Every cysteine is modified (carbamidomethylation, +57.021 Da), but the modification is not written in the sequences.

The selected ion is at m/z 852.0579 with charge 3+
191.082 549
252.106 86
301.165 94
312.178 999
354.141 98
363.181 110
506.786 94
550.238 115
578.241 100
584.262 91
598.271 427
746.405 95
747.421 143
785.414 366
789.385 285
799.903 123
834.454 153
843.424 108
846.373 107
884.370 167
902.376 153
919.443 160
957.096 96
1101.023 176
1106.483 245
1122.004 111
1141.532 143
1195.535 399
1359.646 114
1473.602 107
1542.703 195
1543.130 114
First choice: TDHSHGTTTPAPGVPGHDHGPADHR (0.90)
Modified residues: none; Calculated mass: 2553.1494 Da; Precursor error: +1.0 ppm; Intensity explained: 52%; Bond coverage: 6 of 24; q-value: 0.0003; From protein: C-methyltransferase CouO (couO1, A0ABY3YUZ8); Protein positions: 2-26; Taxon: Streptomyces rimosus; Measured neutral mass: 2553.152 Da; Residues the ladder does not order: T1-H3, S4-H5, G6-A11, P12-V14, P15-D18, H19-D23, H24-R25
Annotation:
y2: 312.178
y11(2+): 598.271
y11: 1195.535
y7: 789.385
b11: 1106.483
y22(2+): 1101.023
a5: 550.238
b14: 1359.646
b23(2+): 1122.004
internal-HGPA: 363.181
precursor-NH3(3+): 846.373
b5: 578.241
b3: 354.141

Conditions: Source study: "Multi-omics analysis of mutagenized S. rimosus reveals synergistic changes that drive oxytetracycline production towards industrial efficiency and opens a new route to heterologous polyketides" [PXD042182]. Derived from Streptomyces rimosus subsp. rimosus. The sample: material: cells. Proteins were proteolysed with trypsin. Instrument = Q Exactive HF. Note that fragments of known charge are reported as if singly charged.